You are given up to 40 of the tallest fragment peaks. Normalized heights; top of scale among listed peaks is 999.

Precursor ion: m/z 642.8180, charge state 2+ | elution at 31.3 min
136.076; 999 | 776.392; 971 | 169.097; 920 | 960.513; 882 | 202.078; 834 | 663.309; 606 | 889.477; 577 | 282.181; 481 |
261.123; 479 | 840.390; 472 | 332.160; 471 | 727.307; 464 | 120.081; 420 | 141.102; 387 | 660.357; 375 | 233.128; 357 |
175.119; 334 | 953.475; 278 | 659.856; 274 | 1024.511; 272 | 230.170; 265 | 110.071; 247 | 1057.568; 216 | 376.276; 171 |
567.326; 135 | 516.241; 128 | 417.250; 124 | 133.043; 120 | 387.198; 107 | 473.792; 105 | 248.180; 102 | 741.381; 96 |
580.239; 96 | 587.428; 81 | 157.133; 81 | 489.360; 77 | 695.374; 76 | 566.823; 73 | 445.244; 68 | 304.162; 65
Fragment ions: y1 (175.119), y2 (304.162), y4 (580.239), y5 (727.307), y6 (840.390), y7 (953.475), y8 (1024.511), b2 (261.123), b3 (332.160), b4 (445.244), y3-CH4SO (387.198), y4-CH4SO (516.241), y5-CH4SO (663.309), y6-CH4SO (776.392), y7-CH4SO (889.477), y8-CH4SO (960.513), y9-CH4SO (1057.568), a2 (233.128), a4 (417.250), int PAI (282.181), immonium F (120.081), immonium Y (136.076)
First choice: YPAIIFEM[Oxidation]ER - very strong
Modifications: oxidation on M8
Formula: C59H89N13O17S
Error: -0.4 ppm
Explained intensity: 67%
Bonds covered: 7 of 9
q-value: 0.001
Stretches of unproven order: Y1-P2, E7-M8

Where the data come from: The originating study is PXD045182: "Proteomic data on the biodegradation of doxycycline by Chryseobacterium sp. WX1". In terms of species, the sample is from Chryseobacterium sp. P567. Sample details: strain: WX1; material: cells; time: 24 h; medium: doxycycline degradation medium. Enzymatic digestion was performed using trypsin. Mass spectrometer: Orbitrap Exploris 480. Fragmentation method: HCD.